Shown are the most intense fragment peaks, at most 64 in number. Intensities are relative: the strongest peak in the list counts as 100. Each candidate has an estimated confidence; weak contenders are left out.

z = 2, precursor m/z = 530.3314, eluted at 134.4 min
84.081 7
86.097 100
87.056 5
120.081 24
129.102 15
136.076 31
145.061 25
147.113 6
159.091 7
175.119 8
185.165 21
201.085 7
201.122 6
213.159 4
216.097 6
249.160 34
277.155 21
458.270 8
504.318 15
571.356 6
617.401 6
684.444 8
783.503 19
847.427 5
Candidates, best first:
* YIVILPVSR, probability 99%
Elemental formula: C51H86N12O12
Calculated mass: 1058.6488 Da
Backbone bonds with an ion: 5 of 8
Source protein: PDZ domain-containing protein (THAPSDRAFT_10189, B8CDH9)
Position in protein: 619-627
Observed mass: 1058.648 Da
Matched peaks:
175.119	y1
458.270	y4
571.356	y5
684.444	y6
783.503	y7
277.155	b2
249.160	a2
185.165	int. IV-CO
213.159	int. IV
86.097	immonium L/I
136.076	immonium Y

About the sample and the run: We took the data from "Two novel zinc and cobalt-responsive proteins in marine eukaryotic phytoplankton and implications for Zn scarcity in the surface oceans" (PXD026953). Conditions of this sample: organism: Thalassiosira pseudonana; strain: CCMP1335; material: whole cells; treatment: zinc added (no cobalt); time: log phase; medium: EDTA-buffered trace metal seawater medium. The digesting enzyme was trypsin. For these measurements the instrument was Q Exactive.